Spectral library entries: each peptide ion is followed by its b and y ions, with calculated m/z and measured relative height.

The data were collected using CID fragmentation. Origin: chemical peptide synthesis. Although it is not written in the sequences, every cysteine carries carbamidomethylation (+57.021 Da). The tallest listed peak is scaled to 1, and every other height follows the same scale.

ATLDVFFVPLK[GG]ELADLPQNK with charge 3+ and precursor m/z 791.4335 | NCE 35
m/z=243.637 ab=0.02 ann=y4++
m/z=261.156 ab=0.04 ann=y2
m/z=286.176 ab=0.01 ann=b3
m/z=300.179 ab=0.01 ann=y5++
m/z=389.214 ab=0.03 ann=y3
m/z=393.211 ab=0.01 ann=y7++
m/z=401.203 ab=0.11 ann=b4
m/z=486.267 ab=0.48 ann=y4
m/z=500.271 ab=0.29 ann=b5
m/z=514.275 ab=0.02 ann=y9++
m/z=599.351 ab=0.32 ann=y5
m/z=635.344 ab=0.06 ann=y10++
m/z=647.340 ab=0.13 ann=b6
m/z=673.379 ab=0.04 ann=b11++
m/z=691.886 ab=0.05 ann=y11++
m/z=714.378 ab=0.27 ann=y6
m/z=737.901 ab=0.04 ann=b12++
m/z=740.412 ab=0.67 ann=y12++
m/z=785.415 ab=0.04 ann=y7
m/z=829.961 ab=0.04 ann=b14++
m/z=863.480 ab=1.00 ann=y14++
m/z=887.475 ab=0.10 ann=b15++
m/z=893.477 ab=0.18 ann=b8
m/z=898.499 ab=0.09 ann=y8
m/z=937.015 ab=0.88 ann=y15++
m/z=944.017 ab=0.05 ann=b16++
m/z=986.549 ab=0.49 ann=y16++
m/z=992.543 ab=0.04 ann=b17++
m/z=1027.542 ab=0.05 ann=y9
m/z=1044.062 ab=0.26 ann=y17++
m/z=1056.572 ab=0.07 ann=b18++
m/z=1100.604 ab=0.50 ann=y18++
m/z=1103.614 ab=0.03 ann=b10
m/z=1113.594 ab=0.02 ann=b19++
m/z=1151.128 ab=0.01 ann=y19++
m/z=1479.817 ab=0.02 ann=y12

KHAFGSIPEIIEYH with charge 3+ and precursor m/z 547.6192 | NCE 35
m/z=319.140 ab=0.03 ann=y2
m/z=337.198 ab=0.02 ann=b3
m/z=371.206 ab=0.12 ann=b7++
m/z=419.732 ab=0.03 ann=b8++
m/z=448.183 ab=0.04 ann=y3
m/z=450.727 ab=1.00 ann=y7++
m/z=484.267 ab=0.07 ann=b4
m/z=507.269 ab=0.01 ann=y8++
m/z=561.267 ab=0.10 ann=y4
m/z=597.338 ab=0.06 ann=b11++
m/z=628.320 ab=0.03 ann=b6
m/z=661.859 ab=0.05 ann=b12++
m/z=674.351 ab=0.07 ann=y5
m/z=741.404 ab=0.38 ann=b7
m/z=743.390 ab=0.05 ann=b13++
m/z=756.878 ab=0.02 ann=y13++
m/z=803.393 ab=0.03 ann=y6
m/z=900.446 ab=0.13 ann=y7
m/z=967.500 ab=0.02 ann=b9

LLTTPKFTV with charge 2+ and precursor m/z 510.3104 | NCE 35
m/z=219.134 ab=0.05 ann=y2
m/z=227.175 ab=0.33 ann=b2
m/z=328.223 ab=0.09 ann=b3
m/z=366.202 ab=0.03 ann=y3
m/z=397.226 ab=0.05 ann=y7++
m/z=429.271 ab=0.10 ann=b4
m/z=451.771 ab=0.14 ann=b8++
m/z=591.350 ab=0.29 ann=y5
m/z=654.419 ab=0.01 ann=b6
m/z=692.398 ab=0.15 ann=y6
m/z=793.445 ab=1.00 ann=y7
m/z=801.487 ab=0.10 ann=b7
m/z=902.535 ab=0.41 ann=b8
m/z=906.529 ab=0.01 ann=y8

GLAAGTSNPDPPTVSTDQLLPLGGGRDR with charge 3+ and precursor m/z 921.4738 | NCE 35
m/z=414.228 ab=0.06 ann=y8++
m/z=471.256 ab=0.03 ann=b6
m/z=558.288 ab=0.01 ann=b7
m/z=591.341 ab=0.04 ann=y11++
m/z=672.331 ab=0.05 ann=b8
m/z=742.894 ab=0.04 ann=y14++
m/z=842.952 ab=0.02 ann=y16++
m/z=884.411 ab=0.05 ann=b10
m/z=940.532 ab=0.85 ann=y9
m/z=997.519 ab=0.05 ann=y19++
m/z=1046.045 ab=1.00 ann=y20++
m/z=1103.067 ab=0.18 ann=y21++
m/z=1146.583 ab=0.20 ann=y22++
m/z=1197.106 ab=0.07 ann=y23++
m/z=1225.617 ab=0.10 ann=y24++
m/z=1261.136 ab=0.02 ann=y25++
m/z=1296.702 ab=0.01 ann=y12

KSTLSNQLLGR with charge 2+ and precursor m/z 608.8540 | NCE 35
m/z=175.119 ab=0.03 ann=y1
m/z=216.134 ab=0.06 ann=b2
m/z=232.140 ab=0.13 ann=y2
m/z=317.182 ab=0.03 ann=b3
m/z=345.224 ab=0.18 ann=y3
m/z=350.709 ab=0.03 ann=y6++
m/z=394.225 ab=0.04 ann=y7++
m/z=430.266 ab=0.06 ann=b4
m/z=450.767 ab=0.04 ann=y8++
m/z=458.309 ab=0.21 ann=y4
m/z=501.291 ab=0.04 ann=y9++
m/z=517.298 ab=0.09 ann=b5
m/z=521.798 ab=0.01 ann=b10++
m/z=544.807 ab=0.09 ann=y10++
m/z=586.367 ab=0.49 ann=y5
m/z=631.341 ab=0.03 ann=b6
m/z=700.410 ab=0.51 ann=y6
m/z=759.400 ab=0.06 ann=b7
m/z=787.442 ab=1.00 ann=y7
m/z=872.484 ab=0.07 ann=b8
m/z=900.526 ab=0.38 ann=y8
m/z=985.568 ab=0.18 ann=b9
m/z=1001.574 ab=0.54 ann=y9
m/z=1042.589 ab=0.06 ann=b10
m/z=1088.606 ab=0.99 ann=y10

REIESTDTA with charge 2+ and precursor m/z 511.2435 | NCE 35
m/z=191.103 ab=0.06 ann=y2
m/z=306.130 ab=0.02 ann=y3
m/z=399.235 ab=0.04 ann=b3
m/z=407.177 ab=0.03 ann=y4
m/z=416.196 ab=0.03 ann=b7++
m/z=466.720 ab=1.00 ann=b8++
m/z=494.209 ab=0.11 ann=y5
m/z=528.278 ab=0.06 ann=b4
m/z=615.310 ab=0.04 ann=b5
m/z=623.252 ab=0.02 ann=y6
m/z=716.357 ab=0.05 ann=b6
m/z=831.384 ab=0.13 ann=b7
m/z=932.432 ab=0.02 ann=b8

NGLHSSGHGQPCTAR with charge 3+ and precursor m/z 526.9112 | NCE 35
m/z=172.072 ab=0.02 ann=b2
m/z=285.156 ab=0.14 ann=b3
m/z=302.647 ab=0.20 ann=y5++
m/z=347.204 ab=0.03 ann=y3
m/z=395.683 ab=0.14 ann=b8++
m/z=422.215 ab=0.09 ann=b4
m/z=424.194 ab=0.09 ann=b9++
m/z=463.717 ab=0.05 ann=y8++
m/z=488.223 ab=0.49 ann=b10++
m/z=492.227 ab=0.15 ann=y9++
m/z=507.234 ab=0.09 ann=y4
m/z=509.247 ab=0.11 ann=b5
m/z=535.743 ab=0.06 ann=y10++
m/z=579.259 ab=0.46 ann=y11++
m/z=596.279 ab=0.02 ann=b6
m/z=604.287 ab=0.75 ann=y5
m/z=616.765 ab=0.05 ann=b12++
m/z=647.789 ab=1.00 ann=y12++
m/z=653.300 ab=0.03 ann=b7
m/z=667.289 ab=0.03 ann=b13++
m/z=702.807 ab=0.03 ann=b14++
m/z=704.331 ab=0.03 ann=y13++
m/z=732.346 ab=0.06 ann=y6
m/z=789.367 ab=0.14 ann=y7
m/z=790.359 ab=0.11 ann=b8
m/z=847.381 ab=0.03 ann=b9
m/z=975.439 ab=0.06 ann=b10

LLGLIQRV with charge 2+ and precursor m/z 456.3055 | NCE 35
m/z=227.175 ab=0.29 ann=b2
m/z=274.187 ab=0.06 ann=y2
m/z=284.197 ab=0.13 ann=b3
m/z=343.221 ab=0.03 ann=y6++
m/z=397.281 ab=0.55 ann=b4
m/z=399.763 ab=0.09 ann=y7++
m/z=402.246 ab=0.29 ann=y3
m/z=510.365 ab=0.14 ann=b5
m/z=515.330 ab=0.54 ann=y4
m/z=628.414 ab=0.05 ann=y5
m/z=638.424 ab=0.04 ann=b6
m/z=685.436 ab=1.00 ann=y6
m/z=794.525 ab=0.08 ann=b7
m/z=798.520 ab=0.03 ann=y7